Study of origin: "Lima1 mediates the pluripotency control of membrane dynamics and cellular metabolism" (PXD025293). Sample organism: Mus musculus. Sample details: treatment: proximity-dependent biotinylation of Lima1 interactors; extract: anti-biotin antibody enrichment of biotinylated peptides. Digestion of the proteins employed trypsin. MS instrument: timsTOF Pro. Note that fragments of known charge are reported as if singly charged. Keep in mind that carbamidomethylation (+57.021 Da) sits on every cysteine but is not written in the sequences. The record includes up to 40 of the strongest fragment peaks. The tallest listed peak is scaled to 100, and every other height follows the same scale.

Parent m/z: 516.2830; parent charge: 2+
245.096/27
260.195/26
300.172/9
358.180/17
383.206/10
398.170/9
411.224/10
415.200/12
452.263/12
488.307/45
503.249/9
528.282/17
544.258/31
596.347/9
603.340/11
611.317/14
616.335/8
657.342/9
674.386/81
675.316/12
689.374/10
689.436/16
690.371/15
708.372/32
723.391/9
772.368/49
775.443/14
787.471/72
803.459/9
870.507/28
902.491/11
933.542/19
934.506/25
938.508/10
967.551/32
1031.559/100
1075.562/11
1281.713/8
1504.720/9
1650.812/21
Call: PM(ox)IWLDLK
Confidence: very high
Mods: oxidation on M2
Cleavages seen: 6 of 7
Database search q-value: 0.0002
Source protein: Tyrosine-protein phosphatase non-receptor type 23 (Ptpn23, Q6PB44)
Protein's organism: Mus musculus
Measured neutral mass: 1030.551 Da
Specificity: one end was not made by the enzyme
Fragment annotation: 260.20 = y2 +LK | 488.31 = y4 +LD | 674.39 = y5 +W | 787.47 = y6 +I | 934.51 = y7 +M(ox) | 245.10 = b2 +PM(ox) | 358.18 = b3 +I | 544.26 = b4 +W | 657.34 = b5 +L | 772.37 = b6 +D | 870.51 = y7-CH4SO | 708.37 = b6-CH4SO | 1031.56 = p | 300.17 = int IW | 415.20 = int WLD | 528.28 = int IWLD